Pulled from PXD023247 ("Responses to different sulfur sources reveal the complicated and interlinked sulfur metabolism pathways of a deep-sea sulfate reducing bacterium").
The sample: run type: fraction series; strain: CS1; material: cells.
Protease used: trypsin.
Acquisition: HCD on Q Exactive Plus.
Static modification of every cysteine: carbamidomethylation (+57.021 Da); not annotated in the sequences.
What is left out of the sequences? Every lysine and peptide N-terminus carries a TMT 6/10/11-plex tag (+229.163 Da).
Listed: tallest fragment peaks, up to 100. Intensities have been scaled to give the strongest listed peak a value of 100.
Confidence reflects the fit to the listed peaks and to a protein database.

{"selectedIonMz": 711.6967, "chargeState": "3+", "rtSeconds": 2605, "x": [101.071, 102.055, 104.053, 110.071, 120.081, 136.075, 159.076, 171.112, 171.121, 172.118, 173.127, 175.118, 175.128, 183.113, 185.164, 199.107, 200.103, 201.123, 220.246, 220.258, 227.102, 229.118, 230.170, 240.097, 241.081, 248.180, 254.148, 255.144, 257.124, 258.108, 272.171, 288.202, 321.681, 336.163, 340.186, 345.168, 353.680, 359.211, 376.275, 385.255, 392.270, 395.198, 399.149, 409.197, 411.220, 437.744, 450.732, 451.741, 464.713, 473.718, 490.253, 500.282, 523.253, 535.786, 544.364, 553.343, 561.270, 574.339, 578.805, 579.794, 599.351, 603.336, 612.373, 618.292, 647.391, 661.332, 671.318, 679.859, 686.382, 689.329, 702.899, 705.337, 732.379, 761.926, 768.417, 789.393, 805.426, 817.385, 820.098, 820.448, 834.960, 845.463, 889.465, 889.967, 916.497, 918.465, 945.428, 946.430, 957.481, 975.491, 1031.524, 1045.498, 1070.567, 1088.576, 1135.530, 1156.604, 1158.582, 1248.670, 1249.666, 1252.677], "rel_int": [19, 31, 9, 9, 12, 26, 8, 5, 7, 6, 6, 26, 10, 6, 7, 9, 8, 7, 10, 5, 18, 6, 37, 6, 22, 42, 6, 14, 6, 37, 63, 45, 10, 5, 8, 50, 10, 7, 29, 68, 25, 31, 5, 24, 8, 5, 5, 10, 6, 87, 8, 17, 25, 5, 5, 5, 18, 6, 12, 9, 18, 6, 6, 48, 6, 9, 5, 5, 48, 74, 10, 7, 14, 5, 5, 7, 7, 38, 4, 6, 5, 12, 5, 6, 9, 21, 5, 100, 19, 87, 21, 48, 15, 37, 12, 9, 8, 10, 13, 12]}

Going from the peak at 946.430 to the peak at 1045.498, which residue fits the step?
Gap 99.068: valine (V), residue mass 99.068.

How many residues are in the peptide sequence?
18 residues in total.

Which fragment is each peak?
y1 +R 175.118; y2 +P 272.171; y3 +I 385.255; y4 +D 500.282; y5 +V 599.351; y6 +S 686.382; y8 +TM 918.465; y9 +G 975.491; y10 +I 1088.576; b3 +DSE 561.270; b4 +G 618.292; b5 +A 689.329; b6 +Q 817.385; b7 +E 946.430; b8 +V 1045.498; b9 +I 1158.582; y2-17 255.144; y8-18^2+ 450.732; y9-18 957.481; y10-18 1070.567; y10-18^2+ 535.786; b5-18 671.318; a5 661.332; a6 789.393; int GT 159.076; int IG 171.112; int AQ 200.103; int EV-28 201.123; int EV 229.118; int QE-18 240.097; int GAQ 257.124; int QE 258.108; imm(Q) 101.071; imm(E) 102.055; imm(M) 104.053; whole tag 230.170

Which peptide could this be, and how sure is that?
DSEGAQEVIGTMSVDIPR (confidence 0.99)

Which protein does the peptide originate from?
GAF domain-containing protein (DQK91_13385, A0A6P1ZES4), residues 135 to 152.